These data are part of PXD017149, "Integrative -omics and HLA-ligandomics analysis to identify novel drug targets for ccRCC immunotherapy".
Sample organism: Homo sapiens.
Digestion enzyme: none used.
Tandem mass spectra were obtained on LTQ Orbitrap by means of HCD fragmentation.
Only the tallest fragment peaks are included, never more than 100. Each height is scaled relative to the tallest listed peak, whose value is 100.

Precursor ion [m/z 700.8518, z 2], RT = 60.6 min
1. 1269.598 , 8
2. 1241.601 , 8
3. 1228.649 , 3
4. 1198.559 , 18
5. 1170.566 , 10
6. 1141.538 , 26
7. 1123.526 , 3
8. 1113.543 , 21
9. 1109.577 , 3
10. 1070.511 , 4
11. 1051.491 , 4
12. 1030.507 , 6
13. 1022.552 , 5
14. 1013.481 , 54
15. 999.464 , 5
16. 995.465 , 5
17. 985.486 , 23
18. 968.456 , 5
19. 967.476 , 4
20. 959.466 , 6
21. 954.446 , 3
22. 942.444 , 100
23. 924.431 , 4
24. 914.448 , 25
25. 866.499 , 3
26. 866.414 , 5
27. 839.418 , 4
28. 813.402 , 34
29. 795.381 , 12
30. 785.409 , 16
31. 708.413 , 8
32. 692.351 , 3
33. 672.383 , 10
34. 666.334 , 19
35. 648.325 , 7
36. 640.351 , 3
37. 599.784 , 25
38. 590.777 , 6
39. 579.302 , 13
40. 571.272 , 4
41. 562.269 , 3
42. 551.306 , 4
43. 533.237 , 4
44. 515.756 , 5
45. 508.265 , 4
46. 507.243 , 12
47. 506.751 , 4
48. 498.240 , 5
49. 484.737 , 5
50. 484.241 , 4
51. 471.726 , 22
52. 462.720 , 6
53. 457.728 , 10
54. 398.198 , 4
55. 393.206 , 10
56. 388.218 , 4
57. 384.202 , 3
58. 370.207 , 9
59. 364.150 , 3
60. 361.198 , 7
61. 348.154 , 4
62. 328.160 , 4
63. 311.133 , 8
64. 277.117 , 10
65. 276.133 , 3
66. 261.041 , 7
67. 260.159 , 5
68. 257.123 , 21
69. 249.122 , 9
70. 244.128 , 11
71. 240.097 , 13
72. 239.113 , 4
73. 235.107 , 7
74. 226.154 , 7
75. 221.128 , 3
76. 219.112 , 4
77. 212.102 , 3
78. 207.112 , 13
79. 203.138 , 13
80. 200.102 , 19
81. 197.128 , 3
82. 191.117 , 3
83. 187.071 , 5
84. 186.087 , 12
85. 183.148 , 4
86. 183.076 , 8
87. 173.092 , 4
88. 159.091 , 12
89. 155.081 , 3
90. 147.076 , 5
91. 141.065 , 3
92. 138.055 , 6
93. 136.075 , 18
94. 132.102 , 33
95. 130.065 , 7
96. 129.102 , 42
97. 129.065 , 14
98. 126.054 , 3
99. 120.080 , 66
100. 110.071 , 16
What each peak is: y1 +L (132.10), y2 +A (203.14), y3 +G (260.16), y4 +Q (388.22), b3 +FGR (361.20), b4 +F (508.27), b5 +A (579.30), b6 +S (666.33), b7 +F (813.40), b8 +E (942.44), b8^2 (471.73), b9 +A (1013.48), b9^2 (507.24), b10 +Q (1141.54), b10^2 (571.27), b11 +G (1198.56), b11^2 (599.78), b12 +A (1269.60), y4-18 (370.21), b6-18 (648.33), b7-18^2 (398.20), b8-18 (924.43), b8-18^2 (462.72), b9-18 (995.47), b9-18^2 (498.24), b10-18 (1123.53), b11-18^2 (590.78), a5 (551.31), a7 (785.41), a8 (914.45), a9 (985.49), a10 (1113.54), a11 (1170.57), a12 (1241.60), internal-GA (129.07), internal-QG (186.09), internal-FA-28 (191.12), internal-AQ (200.10), internal-SF-28 (207.11), internal-FA (219.11), internal-SF (235.11), internal-FE-28 (249.12), internal-AQG (257.12), internal-FE (277.12), internal-AQGA (328.16), internal-FEA (348.15), internal-SFE (364.15), imm F (120.08)
Ranking:
1) FGRFASFEAQGAL, probability 99%
Modified residues: none; Theoretical neutral mass: 1399.6884 Da; Mass error: +0.4 ppm; Matched intensity: 69%; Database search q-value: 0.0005; Protein: HLA class II histocompatibility antigen, DR alpha chain (HLA-DRA, P01903); Residues: 73-85